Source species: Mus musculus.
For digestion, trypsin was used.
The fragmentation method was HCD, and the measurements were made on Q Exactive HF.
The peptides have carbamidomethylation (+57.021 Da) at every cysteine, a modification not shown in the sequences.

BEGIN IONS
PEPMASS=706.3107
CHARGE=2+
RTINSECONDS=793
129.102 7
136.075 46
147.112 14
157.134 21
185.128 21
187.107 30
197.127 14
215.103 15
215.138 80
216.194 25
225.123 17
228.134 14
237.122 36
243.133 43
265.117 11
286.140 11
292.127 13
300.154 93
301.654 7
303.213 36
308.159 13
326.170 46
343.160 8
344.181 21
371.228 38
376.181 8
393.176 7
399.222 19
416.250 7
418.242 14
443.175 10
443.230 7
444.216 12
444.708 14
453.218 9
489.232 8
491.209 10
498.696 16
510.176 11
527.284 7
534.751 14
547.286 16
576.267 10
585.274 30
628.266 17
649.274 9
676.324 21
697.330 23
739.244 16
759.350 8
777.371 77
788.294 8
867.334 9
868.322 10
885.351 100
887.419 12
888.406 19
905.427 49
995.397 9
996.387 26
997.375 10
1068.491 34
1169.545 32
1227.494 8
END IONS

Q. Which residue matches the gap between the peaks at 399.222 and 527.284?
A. Gap: 128.062 | Match: glutamine (Q) | Residue mass: 128.059

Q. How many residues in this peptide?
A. The peptide has 12 residues.

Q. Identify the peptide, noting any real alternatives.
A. LADVQPCHDNDK [fairly confident]

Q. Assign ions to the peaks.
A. [(147.112, "y1"), (376.181, "y3"), (491.209, "y4"), (628.266, "y5"), (788.294, "y6"), (885.351, "y7"), (443.175, "y7^2"), (1227.494, "y10"), (185.128, "b2"), (300.154, "b3"), (399.222, "b4"), (527.284, "b5"), (129.102, "y1-H2O"), (867.334, "y7-H2O"), (868.322, "y7-NH3"), (995.397, "y8-H2O"), (996.387, "y8-NH3"), (498.696, "y8-NH3^2"), (157.134, "a2"), (371.228, "a4"), (286.140, "internal-ADV"), (343.160, "internal-DVQ"), (510.176, "internal-PCHD"), (739.244, "internal-PCHDND")]

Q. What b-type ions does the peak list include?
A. b2, b3, b4 and b5.

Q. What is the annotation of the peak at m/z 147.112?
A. m/z 147.112 is assigned as y1, that is, the last residue (K), charge 1+.

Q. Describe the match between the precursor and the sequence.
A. m/z (calc) = 706.3172; error = -9.2 ppm.